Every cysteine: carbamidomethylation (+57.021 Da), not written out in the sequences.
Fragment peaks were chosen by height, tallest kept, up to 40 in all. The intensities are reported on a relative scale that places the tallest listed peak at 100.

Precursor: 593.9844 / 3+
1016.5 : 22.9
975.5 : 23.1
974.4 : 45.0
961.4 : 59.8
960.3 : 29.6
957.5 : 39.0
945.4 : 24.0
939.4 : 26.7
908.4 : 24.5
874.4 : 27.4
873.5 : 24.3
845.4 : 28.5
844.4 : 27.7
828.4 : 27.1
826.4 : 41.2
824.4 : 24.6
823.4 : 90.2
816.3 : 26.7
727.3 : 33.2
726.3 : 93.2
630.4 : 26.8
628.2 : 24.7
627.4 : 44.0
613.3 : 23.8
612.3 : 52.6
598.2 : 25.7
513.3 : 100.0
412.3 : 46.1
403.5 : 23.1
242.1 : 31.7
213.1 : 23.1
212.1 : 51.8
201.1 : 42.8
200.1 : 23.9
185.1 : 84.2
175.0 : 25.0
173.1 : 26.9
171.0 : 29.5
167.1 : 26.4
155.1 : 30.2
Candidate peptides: none found
Observed mass: 1778.931 Da

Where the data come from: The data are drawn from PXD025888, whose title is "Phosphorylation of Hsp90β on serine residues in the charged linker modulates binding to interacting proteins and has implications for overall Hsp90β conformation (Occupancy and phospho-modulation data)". The sample originates from Homo sapiens. Spectrometer: Orbitrap Fusion. The fragment scans are low resolution (about ±0.5 m/z).